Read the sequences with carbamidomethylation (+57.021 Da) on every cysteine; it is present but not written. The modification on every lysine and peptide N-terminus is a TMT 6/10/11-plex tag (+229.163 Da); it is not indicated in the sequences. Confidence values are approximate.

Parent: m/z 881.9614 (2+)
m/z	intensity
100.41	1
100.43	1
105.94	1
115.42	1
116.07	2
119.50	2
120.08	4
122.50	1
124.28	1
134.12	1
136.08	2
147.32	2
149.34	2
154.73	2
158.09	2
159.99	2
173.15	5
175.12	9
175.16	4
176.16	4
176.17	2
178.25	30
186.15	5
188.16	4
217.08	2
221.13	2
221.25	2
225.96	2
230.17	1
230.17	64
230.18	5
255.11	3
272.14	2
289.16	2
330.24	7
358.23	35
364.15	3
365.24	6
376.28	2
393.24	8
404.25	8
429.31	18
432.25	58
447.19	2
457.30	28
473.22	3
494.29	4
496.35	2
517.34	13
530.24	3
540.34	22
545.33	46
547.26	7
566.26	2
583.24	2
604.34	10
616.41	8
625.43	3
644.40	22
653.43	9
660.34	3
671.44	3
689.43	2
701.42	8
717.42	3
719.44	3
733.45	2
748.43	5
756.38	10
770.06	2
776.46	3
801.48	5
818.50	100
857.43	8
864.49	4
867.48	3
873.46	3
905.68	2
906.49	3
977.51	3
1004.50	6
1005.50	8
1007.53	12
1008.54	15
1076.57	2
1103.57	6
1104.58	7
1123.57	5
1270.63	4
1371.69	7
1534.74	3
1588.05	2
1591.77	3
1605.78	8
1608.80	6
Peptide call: YTFDTFVIGNSNR
Confidence: 0.90
Other contenders: none
Mods: only the fixed ones | Intensity explained: 22% | Bonds covered: 9 of 12 | Taxon: Desulfitobacterium hafniense | Neutral mass: 1761.908 Da | Order not fixed by the main ion series: F3-D4, G9-S11
Marked peaks: 120.08 immonium F, 136.08 immonium Y, 158.09 y1-NH3, 175.12 y1, 230.17 tag ion, 272.14 y2-NH3, 289.16 y2, 365.24 a1, 393.24 b1, 473.22 y4-NH3, 494.29 b2, 530.24 y5-NH3, 547.26 y5, 660.34 y6, 756.38 b4, 857.43 b5, 906.49 y8, 1004.50 b6, 1007.53 y9, 1103.57 b7, 1104.58 b7 iso1

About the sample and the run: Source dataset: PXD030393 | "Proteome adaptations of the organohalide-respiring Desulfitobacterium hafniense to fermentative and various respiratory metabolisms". The sample comes from Desulfitobacterium hafniense DCB-2. Recorded for this sample: strain: DCB-2; material: cells; extract: OFF-Gel peptide fraction; fraction: 06. Peptides were produced with trypsin as the protease. Data were collected with HCD fragmentation on Orbitrap Fusion Lumos.